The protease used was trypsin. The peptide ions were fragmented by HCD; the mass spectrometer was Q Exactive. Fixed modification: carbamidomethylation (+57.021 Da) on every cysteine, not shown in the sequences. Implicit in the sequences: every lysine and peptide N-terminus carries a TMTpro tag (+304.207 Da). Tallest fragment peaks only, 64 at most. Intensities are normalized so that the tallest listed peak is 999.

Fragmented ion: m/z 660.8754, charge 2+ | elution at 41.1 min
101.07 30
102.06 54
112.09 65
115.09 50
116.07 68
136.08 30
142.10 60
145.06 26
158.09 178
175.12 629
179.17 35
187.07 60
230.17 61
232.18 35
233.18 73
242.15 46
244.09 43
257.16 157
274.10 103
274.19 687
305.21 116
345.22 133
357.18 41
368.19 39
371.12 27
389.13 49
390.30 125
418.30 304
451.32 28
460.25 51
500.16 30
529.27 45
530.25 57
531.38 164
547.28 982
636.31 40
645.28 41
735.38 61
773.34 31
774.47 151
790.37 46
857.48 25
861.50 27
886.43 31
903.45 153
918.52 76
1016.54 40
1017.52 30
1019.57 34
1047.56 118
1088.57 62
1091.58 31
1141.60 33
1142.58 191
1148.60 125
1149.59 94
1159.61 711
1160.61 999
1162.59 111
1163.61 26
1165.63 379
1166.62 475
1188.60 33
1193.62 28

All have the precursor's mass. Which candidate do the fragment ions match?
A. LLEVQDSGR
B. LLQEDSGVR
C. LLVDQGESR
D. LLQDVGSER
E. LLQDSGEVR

The answer is E, LLQDSGEVR. Matching b and y ions: 5 for A, 7 for B, 5 for C, 7 for D and 12 for E.

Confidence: almost certain, 99%
Fragment annotation: immonium Q 101.07 | immonium E 102.06 | immonium R-NH3 112.09 | internal SG 145.06 | y1-NH3 158.09 | y1 175.12 | internal GE 187.07 | internal LQ 242.15 | internal QD 244.09 | y2-NH3 257.16 | internal SGE 274.10 | y2 274.19 | tag ion 305.21 | internal LQD 357.18 | internal DSGE 389.13 | a1 390.30 | b1 418.30 | y4 460.25 | y5-H2O 529.27 | y5-NH3 530.25 | b2 531.38 | y5 547.28 | y6-NH3 645.28 | y7-NH3 773.34 | b4 774.47 | y7 790.37 | b5 861.50 | y8-NH3 886.43 | y8 903.45 | b6 918.52 | a7 1019.57 | b7 1047.56